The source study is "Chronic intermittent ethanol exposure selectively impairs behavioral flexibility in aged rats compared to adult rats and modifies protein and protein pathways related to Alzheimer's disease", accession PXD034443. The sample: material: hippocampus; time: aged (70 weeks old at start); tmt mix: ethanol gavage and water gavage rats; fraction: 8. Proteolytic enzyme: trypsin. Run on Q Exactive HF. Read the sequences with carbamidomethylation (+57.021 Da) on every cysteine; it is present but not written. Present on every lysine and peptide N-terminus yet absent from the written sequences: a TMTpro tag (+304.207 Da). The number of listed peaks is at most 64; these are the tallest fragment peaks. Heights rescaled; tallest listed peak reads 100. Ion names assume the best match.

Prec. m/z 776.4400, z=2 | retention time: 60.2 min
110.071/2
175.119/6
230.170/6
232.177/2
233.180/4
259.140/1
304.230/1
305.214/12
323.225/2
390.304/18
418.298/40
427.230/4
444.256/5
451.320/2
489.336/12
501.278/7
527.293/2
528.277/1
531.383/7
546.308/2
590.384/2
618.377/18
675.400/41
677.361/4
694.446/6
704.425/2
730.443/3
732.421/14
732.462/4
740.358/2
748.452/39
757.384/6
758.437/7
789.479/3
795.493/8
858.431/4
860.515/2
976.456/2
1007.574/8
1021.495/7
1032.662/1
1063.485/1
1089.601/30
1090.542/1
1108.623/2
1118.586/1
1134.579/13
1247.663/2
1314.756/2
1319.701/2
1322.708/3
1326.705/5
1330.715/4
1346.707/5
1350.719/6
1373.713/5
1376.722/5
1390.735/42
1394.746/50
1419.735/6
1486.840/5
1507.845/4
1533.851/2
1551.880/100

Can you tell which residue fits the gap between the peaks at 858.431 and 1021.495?
The gap is 163.064, which matches tyrosine (Y), residue mass 163.063.

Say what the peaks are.
175.119 y(1) | 444.256 y(4) | 757.384 y(7) | 858.431 y(8) | 1021.495 y(9) | 1134.579 y(10) | 418.298 b(1) | 531.383 b(2) | 694.446 b(3) | 795.493 b(4) | 1007.574 b(6) | 1108.623 b(7) | 259.140 y(2)-NH3 | 427.230 y(4)-NH3 | 527.293 y(5)-H2O | 528.277 y(5)-NH3 | 740.358 y(7)-NH3 | 390.304 a(1) | 1551.880 precursor | 305.214 tag ion

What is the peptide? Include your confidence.
ILYTPDTPATR (confidence 99%)